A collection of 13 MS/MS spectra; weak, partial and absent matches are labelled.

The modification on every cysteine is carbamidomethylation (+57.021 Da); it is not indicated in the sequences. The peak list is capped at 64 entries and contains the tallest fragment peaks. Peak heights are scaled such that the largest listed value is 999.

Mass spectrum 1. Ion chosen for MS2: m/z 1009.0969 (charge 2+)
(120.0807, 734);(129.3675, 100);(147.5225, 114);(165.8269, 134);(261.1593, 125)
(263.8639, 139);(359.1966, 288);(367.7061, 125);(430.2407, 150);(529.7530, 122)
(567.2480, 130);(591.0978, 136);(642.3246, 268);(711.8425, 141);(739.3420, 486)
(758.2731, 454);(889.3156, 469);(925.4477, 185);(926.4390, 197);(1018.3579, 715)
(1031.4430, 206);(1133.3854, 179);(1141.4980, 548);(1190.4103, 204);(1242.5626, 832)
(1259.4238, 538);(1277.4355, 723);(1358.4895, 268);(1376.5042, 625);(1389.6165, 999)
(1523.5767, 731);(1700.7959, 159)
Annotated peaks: -
Suggested sequence: none found

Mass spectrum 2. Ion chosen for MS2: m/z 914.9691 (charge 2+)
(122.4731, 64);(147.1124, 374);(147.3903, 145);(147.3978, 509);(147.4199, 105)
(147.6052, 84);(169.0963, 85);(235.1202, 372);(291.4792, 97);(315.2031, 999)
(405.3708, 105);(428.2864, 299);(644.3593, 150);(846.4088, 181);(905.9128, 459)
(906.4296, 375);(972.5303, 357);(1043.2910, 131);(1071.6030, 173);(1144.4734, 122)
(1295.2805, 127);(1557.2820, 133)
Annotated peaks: y1 +K 147.1124; y3 +PA 315.2031; y4 +I 428.2864; y6 +SE 644.3593; y9 +NTI 972.5303; y10 +V 1071.6030; int(PA) 169.0963
Suggested sequence: LSENNEAVNTISEIPAK
Confidence: probable, 90%
Share of listed intensity explained: 45%
Bonds covered: 6 of 16

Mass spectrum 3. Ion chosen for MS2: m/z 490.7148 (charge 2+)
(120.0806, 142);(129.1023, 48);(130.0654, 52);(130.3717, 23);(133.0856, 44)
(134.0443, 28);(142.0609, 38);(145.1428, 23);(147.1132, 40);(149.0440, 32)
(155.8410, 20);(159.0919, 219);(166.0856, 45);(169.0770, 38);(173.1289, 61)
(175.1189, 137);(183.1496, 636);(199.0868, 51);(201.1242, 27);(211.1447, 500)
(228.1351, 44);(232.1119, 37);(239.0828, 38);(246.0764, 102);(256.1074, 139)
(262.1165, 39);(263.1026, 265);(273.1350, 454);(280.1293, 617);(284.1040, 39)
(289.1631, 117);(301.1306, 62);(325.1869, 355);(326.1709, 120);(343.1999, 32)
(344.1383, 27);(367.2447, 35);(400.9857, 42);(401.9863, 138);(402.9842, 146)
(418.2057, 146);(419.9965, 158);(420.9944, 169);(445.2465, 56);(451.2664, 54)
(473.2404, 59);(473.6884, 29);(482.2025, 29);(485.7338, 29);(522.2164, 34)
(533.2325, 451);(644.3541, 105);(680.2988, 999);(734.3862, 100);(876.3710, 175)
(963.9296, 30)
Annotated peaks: y1 +R 175.1189; y2 +N 289.1631; y3 +E 418.2057; y4 +D 533.2325; y5 +F 680.2988; b2 +NW 301.1306; b2-NH3 284.1040; a2 273.1350; parent-NH3 2+ 482.2025; F immonium 120.0806; W immonium 159.0919
Suggested sequence: NWFDENR
Confidence: probable, 85%
Competing matches: something else [outside chance, 15%]
Share of listed intensity explained: 36%
Bonds covered: 5 of 6

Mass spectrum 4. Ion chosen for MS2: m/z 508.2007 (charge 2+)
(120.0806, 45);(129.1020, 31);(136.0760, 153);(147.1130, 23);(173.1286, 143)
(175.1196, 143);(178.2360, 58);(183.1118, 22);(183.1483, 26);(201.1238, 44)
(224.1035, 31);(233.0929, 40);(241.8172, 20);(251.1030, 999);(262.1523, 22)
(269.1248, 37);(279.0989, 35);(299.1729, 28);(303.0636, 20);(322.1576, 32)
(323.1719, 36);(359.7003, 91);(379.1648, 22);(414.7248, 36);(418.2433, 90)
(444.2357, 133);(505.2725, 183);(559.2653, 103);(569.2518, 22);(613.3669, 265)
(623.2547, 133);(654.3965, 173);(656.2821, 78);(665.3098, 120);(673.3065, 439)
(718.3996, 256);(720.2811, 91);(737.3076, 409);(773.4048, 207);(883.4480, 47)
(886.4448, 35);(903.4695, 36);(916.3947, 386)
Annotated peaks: y1 +R 175.1196; y2 +M(+15.99) 322.1576; y5 +NDW 737.3076; b2 +DY 279.0989; y3-CH4SO 444.2357; y4-CH4SO 559.2653; y5-CH4SO 673.3065; y5-NH3 720.2811; a2 251.1030; Y immonium 136.0760
Suggested sequence: DYNDWM(+15.99)R
Confidence: favoured, 70%
Competing matches: something else [outside chance, 30%]

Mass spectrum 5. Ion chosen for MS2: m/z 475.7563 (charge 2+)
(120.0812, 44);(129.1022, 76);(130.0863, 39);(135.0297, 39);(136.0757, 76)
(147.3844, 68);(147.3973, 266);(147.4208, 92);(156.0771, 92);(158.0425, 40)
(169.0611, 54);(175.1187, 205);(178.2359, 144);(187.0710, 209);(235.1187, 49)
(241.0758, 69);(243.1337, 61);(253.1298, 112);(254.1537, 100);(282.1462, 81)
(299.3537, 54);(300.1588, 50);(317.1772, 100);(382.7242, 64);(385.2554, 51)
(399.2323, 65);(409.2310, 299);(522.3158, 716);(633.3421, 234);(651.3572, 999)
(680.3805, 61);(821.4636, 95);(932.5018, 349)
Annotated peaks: -
Suggested sequence: unknown

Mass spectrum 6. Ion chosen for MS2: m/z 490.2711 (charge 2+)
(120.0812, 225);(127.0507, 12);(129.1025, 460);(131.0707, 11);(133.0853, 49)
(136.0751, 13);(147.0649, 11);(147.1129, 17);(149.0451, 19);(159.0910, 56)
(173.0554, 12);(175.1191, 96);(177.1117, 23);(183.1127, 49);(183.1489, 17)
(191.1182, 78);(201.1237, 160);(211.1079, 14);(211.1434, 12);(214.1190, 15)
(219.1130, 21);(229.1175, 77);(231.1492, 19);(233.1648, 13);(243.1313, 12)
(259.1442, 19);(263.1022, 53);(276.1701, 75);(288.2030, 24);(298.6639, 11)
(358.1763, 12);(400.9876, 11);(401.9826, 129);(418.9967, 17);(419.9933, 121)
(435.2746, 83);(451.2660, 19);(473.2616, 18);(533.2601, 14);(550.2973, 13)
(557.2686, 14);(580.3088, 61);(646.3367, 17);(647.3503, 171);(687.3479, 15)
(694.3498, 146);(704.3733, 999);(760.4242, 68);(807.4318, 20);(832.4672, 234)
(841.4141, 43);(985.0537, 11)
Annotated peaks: y1 +R 175.1191; y2 +I 288.2030; y3 +F 435.2746; y4 +D 550.2973; y5 +P 647.3503; y6 +G 704.3733; y7 +K 832.4672; b2 +FK 276.1701; y6-NH3 687.3479; b2-NH3 259.1442; int(DF) 263.1022; F immonium 120.0812
Suggested sequence: FKGPDFIR
Confidence: secure, 99%
Share of listed intensity explained: 51%
Bonds covered: 7 of 7

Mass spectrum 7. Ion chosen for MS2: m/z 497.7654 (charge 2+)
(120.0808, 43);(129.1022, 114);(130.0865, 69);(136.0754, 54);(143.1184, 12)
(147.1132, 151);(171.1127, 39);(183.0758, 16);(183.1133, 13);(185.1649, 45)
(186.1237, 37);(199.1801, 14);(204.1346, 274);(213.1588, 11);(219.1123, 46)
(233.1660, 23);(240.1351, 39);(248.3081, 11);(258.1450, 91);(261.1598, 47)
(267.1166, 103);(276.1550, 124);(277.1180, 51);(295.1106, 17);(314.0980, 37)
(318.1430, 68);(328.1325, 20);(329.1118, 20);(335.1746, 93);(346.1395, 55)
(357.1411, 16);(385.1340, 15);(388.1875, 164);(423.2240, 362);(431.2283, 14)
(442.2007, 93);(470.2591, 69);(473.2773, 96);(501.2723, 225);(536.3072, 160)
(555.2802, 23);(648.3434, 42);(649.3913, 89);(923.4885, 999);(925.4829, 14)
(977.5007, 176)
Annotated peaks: -
Suggested sequence: unidentified

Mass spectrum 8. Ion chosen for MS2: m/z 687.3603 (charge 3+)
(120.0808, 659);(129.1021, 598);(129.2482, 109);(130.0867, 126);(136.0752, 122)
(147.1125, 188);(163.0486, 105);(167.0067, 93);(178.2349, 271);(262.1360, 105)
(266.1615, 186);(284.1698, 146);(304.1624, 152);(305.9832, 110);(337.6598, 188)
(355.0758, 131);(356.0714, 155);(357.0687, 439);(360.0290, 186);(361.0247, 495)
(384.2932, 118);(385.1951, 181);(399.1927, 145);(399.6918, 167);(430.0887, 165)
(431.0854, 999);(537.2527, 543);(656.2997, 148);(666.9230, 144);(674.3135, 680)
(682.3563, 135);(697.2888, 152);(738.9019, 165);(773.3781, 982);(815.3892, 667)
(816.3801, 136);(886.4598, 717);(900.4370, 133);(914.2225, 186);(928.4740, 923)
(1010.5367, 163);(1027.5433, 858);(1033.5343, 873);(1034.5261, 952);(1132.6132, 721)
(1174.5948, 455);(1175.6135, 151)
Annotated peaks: -
Suggested sequence: no confident match

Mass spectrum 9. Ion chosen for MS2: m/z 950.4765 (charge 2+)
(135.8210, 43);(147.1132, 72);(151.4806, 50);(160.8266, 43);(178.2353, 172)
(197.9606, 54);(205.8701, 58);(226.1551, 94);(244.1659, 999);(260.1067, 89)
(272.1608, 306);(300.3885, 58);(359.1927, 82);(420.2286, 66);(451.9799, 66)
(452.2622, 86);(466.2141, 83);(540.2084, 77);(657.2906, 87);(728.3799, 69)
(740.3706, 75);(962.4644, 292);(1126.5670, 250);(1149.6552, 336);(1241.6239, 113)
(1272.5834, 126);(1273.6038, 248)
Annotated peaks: y1 +K 147.1132; y2 +P 244.1659; y3 +D 359.1927; b3 +TGI 272.1608; y2-H2O 226.1551; y13-H2O 2+ 740.3706; int(MQ) 260.1067
Suggested sequence: TGIMQQDNAEQVILDPK
Confidence: probable, 90%
Share of listed intensity explained: 42%
Bonds covered: 4 of 16

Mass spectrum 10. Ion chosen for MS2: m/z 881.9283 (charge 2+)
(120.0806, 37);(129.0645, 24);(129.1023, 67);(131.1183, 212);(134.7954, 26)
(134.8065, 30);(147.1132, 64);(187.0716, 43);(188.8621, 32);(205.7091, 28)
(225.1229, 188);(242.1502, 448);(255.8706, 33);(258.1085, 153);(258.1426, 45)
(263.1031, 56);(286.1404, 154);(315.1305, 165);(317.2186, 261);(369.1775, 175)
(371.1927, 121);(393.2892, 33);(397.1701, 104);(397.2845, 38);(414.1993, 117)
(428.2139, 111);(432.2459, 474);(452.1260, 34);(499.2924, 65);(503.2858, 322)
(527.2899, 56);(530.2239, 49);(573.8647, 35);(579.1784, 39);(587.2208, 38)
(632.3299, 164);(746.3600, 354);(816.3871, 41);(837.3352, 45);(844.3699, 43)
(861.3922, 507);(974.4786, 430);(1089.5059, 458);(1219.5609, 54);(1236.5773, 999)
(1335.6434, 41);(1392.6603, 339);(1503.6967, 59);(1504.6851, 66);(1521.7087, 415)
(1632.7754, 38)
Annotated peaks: -
Suggested sequence: no confident match

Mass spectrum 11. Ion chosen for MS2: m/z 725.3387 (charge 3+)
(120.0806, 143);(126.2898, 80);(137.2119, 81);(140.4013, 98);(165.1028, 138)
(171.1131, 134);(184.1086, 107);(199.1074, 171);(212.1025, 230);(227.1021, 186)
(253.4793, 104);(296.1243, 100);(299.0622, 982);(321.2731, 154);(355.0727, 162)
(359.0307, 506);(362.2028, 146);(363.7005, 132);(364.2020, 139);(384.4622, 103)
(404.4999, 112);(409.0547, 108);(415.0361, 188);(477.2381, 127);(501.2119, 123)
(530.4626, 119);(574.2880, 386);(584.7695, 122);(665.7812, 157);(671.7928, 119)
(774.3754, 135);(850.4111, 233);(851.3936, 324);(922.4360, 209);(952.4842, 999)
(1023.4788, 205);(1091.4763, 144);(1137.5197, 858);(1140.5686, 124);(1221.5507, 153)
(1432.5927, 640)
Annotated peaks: -
Suggested sequence: unidentified

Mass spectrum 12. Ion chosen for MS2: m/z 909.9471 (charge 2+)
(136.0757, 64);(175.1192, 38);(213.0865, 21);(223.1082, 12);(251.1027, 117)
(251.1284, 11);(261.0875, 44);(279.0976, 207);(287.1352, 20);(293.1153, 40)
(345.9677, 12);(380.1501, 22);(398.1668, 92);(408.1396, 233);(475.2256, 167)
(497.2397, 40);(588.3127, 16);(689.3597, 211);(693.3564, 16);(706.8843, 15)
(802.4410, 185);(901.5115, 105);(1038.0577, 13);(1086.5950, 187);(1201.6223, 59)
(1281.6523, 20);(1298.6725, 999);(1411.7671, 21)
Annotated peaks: -
Suggested sequence: unidentified

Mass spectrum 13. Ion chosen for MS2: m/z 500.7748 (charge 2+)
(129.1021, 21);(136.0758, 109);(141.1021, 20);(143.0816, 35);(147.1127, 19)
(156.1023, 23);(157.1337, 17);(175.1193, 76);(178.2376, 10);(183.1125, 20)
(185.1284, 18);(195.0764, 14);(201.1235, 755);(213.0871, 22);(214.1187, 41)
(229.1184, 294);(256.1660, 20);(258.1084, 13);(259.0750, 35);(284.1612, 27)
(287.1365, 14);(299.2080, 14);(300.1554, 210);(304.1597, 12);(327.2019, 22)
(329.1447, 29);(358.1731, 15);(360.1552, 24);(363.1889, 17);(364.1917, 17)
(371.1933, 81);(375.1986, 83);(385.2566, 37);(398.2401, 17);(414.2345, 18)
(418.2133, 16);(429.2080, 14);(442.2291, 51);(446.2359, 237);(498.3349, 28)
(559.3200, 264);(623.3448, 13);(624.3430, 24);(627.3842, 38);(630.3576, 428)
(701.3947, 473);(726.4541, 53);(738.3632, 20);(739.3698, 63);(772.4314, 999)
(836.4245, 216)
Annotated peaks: y1 +R 175.1193; y2 +E 304.1597; y3 +A 375.1986; y4 +A 446.2359; y5 +L 559.3200; y6 +A 630.3576; y7 +A 701.3947; y8 +A 772.4314; b2 +DI 229.1184; b3 +A 300.1554; b4 +A 371.1933; b5 +A 442.2291; y2-NH3 287.1365; y3-NH3 358.1731; y4-NH3 429.2080; a2 201.1235; a5 414.2345; int(AA) 143.0816; int(IA-CO) 157.1337; int(IA) 185.1284; int(AAA) 214.1187; int(IAA) 256.1660; int(IAAA) 327.2019
Suggested sequence: DIAAALAAER
Confidence: secure, 99%
Share of listed intensity explained: 81%
Bonds covered: 8 of 9

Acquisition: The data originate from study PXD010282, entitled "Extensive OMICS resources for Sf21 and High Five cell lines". Species listed for the study: Spodoptera frugiperda and Trichoplusia ni. Digestion of the proteins employed trypsin. Processing: isotope clusters collapsed and converted to charge 1; other peaks left as measured.